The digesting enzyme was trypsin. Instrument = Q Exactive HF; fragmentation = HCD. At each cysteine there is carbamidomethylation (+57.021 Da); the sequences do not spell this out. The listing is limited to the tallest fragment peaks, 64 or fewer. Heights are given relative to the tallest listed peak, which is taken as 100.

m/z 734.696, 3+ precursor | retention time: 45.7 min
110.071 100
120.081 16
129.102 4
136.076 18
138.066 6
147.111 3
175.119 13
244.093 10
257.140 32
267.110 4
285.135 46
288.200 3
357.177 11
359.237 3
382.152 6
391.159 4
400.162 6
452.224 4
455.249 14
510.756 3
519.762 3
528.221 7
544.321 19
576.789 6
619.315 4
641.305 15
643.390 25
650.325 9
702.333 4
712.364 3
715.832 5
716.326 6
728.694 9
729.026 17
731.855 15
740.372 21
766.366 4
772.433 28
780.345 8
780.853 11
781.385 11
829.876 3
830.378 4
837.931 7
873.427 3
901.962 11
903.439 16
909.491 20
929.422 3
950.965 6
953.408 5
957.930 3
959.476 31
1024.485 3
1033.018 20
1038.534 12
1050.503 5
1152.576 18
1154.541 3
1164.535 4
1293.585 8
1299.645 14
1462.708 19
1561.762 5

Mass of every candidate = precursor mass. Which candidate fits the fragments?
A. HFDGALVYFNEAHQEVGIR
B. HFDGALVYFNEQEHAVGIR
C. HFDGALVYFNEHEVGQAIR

Answer: C
b and y ions that find a matching peak: 30 for A, 30 for B and 36 for C.

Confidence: secure, 99%
Ion assignments:
110.07,imm. H
120.08,imm. F
136.08,imm. Y
175.12,y_1
244.09,int NE
257.14,a_2
267.11,int EH
285.14,b_2
288.20,y_2
357.18,int DGAL
359.24,y_3
382.15,b_3-H2O
391.16,int FNE
400.16,b_3
452.22,b_8++
455.25,y_8++
510.76,y_9-H2O++
519.76,y_9++
528.22,b_5
544.32,y_5
576.79,y_10++
641.31,b_6
643.39,y_6
650.33,y_11++
715.83,b_12++
728.69,p-H2O+++
729.03,p-NH3+++
731.86,y_12++
740.37,b_7
772.43,y_7
780.35,b_13++
780.85,b_13++ iso1
781.39,y_13++
829.88,b_14++
830.38,b_14++ iso1
837.93,y_14++
901.96,y_16++
903.44,b_8
909.49,y_8
950.97,y_17-NH3++
957.93,b_17++
959.48,y_17++
1024.49,y_18-NH3++
1033.02,y_18++
1038.53,y_9
1050.50,b_9
1152.58,y_10
1164.54,b_10
1293.59,b_11
1299.65,y_11
1462.71,y_12
1561.76,y_13